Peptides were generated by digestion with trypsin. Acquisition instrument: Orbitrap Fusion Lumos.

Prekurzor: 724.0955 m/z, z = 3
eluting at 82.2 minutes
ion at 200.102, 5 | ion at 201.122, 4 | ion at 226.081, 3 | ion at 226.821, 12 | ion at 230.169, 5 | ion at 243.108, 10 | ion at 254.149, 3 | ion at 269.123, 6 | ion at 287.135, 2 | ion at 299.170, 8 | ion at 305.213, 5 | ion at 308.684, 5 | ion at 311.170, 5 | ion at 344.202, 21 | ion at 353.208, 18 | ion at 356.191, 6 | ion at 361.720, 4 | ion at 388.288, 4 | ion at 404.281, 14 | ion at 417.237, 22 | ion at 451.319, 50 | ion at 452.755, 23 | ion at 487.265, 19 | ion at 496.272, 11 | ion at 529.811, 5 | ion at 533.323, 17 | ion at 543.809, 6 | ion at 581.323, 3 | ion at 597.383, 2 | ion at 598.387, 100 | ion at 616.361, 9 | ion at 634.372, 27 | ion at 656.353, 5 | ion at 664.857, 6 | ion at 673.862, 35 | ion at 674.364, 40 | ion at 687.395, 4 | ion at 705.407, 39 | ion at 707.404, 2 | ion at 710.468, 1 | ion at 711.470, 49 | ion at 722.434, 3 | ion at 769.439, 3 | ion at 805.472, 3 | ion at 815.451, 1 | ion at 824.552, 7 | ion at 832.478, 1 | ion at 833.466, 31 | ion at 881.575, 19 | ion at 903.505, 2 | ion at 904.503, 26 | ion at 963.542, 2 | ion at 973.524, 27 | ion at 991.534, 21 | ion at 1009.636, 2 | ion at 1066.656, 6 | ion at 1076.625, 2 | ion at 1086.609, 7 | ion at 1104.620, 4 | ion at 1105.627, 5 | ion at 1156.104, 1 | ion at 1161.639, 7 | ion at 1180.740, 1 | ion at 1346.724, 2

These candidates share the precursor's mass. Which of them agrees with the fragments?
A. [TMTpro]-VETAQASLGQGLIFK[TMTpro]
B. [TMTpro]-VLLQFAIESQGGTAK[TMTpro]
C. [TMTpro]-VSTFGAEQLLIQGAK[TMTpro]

A, namely [TMTpro]-VETAQASLGQGLIFK[TMTpro]. b and y ion matches: 17 for A, 2 for B and 2 for C.

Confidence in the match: very high, 99%
What each peak is: 451.319 y1 | 598.387 y2 | 711.470 y3 | 824.552 y4 | 881.575 y5 | 1009.636 y6 | 1066.656 y7 | 404.281 b1 | 533.323 b2 | 634.372 b3 | 705.407 b4 | 833.466 b5 | 904.503 b6 | 991.534 b7 | 1104.620 b8 | 1161.639 b9 | 1346.724 b11 | 616.361 b3-H2O | 687.395 b4-H2O | 815.451 b5-H2O | 973.524 b7-H2O | 1086.609 b8-H2O | 805.472 a5 | 963.542 a7 | 1076.625 a8 | 200.102 int. AQ | 201.122 int. SL | 243.108 int. GQG | 269.123 int. QAS-H2O | 287.135 int. QAS | 299.170 int. LGQ | 356.191 int. LGQG | 305.213 tag ion | 1105.627 b8 iso1